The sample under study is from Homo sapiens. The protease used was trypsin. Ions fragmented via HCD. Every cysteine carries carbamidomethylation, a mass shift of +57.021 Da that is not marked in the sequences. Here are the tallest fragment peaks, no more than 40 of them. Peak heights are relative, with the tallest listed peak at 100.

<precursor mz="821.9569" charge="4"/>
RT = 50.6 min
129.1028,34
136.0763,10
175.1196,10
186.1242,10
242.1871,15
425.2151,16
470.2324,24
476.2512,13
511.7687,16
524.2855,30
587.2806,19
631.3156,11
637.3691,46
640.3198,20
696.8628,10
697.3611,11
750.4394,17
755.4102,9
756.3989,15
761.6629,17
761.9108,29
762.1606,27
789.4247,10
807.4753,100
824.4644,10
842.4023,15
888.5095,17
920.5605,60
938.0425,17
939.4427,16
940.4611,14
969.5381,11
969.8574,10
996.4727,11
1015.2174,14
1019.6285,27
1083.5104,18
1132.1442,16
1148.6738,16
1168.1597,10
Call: LKHEDTNLASSTIVKEGANKEVLGILVSYR
How sure: 99%
Runners-up: none close
Modified residues: none | Molecular formula: C144H242N40O47 | Bond coverage: 14 of 29 | Protein's organism: Homo sapiens
Fragment ions: 136.0763 immonium Y, 175.1196 y1, 242.1871 b2, 425.2151 y3, 476.2512 b8 2+, 511.7687 b9 2+, 524.2855 y4, 637.3691 y5, 640.3198 b12-H2O 2+, 696.8628 b13-H2O 2+, 697.3611 b13-NH3 2+, 761.6629 y28 4+, 761.9108 y28 4+ isotope, 762.1606 y28 4+ 2nd isotope, 807.4753 y7, 824.4644 y15 2+, 888.5095 y16 2+, 920.5605 y8, 938.0425 y17 2+, 1015.2174 y28 3+, 1019.6285 y9, 1132.1442 y21 2+, 1148.6738 y10